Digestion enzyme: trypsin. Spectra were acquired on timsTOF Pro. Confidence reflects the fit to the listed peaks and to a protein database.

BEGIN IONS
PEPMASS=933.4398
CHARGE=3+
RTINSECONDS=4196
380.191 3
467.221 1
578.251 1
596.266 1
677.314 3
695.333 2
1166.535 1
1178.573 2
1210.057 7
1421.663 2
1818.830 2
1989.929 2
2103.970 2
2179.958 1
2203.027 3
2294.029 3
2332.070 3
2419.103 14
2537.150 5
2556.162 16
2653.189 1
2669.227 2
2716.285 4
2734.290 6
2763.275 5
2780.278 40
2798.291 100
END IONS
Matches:
1. ELHSEVDAVFSYENHLYM[Oxidation]IKDDK [99%]
Modifications: oxidation on M18; Calculated monoisotopic mass: 2797.2905 Da; Explained intensity: 75%; Backbone bonds with an ion: 11 of 22; Protein match: Hemopexin (hpxa, A0A1S3PQV6); Residues: 304-326; Residues the ladder does not order: D7-V9, F10-Y12, E13-N14, H15-I19, K20-D21, D22-K23
Interpreted peaks:
1178.573	y_9
1421.663	y_11
1818.830	y_14
2103.970	y_17
2203.027	y_18
2332.070	y_19
1166.535	y_19²⁺
2419.103	y_20
1210.057	y_20²⁺
2556.162	y_21
2669.227	y_22
380.191	b_3
467.221	b_4
596.266	b_5
695.333	b_6
2294.029	b_19
2537.150	b_21
578.251	b_5-H2O
677.314	b_6-H2O
2798.291	precursor